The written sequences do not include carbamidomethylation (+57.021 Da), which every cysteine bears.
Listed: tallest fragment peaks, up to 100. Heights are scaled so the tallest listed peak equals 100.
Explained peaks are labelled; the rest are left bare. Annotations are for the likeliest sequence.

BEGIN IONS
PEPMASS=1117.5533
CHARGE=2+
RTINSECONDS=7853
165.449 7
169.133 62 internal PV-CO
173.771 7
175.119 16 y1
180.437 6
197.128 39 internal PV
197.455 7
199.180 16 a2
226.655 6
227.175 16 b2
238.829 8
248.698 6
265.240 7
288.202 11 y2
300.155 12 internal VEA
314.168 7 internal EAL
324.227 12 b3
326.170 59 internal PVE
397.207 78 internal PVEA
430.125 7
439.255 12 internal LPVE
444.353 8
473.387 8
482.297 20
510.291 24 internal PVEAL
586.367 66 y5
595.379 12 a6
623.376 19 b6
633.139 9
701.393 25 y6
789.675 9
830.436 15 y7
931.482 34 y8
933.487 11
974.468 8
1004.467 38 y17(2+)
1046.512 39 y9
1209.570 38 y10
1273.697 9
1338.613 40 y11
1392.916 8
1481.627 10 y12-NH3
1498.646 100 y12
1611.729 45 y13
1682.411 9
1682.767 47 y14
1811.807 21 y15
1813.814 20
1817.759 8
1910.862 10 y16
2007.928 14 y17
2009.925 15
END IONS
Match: LLPVEALCEYDTEDGQILR
ID confidence: 99%
Modifications: only the fixed ones; Elemental formula: C97H156N24O34S; Theoretical neutral mass: 2233.0936 Da; Precursor error: -0.7 ppm; Matched intensity: 82%; Bonds covered: 15 of 18; Protein: Periplakin (PPL, A0A671V0I1); Location: 397-415; Species: Sparus aurata; Residues the ladder does not order: G15-I17

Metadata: organism=Sparus aurata. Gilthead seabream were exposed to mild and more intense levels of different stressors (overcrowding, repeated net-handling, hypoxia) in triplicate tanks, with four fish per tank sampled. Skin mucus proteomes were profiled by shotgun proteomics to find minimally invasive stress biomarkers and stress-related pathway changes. Experimental condition: material: skin mucus; treatment: hypoxia. The digesting enzyme was trypsin. Mass spectrometer: Q Exactive.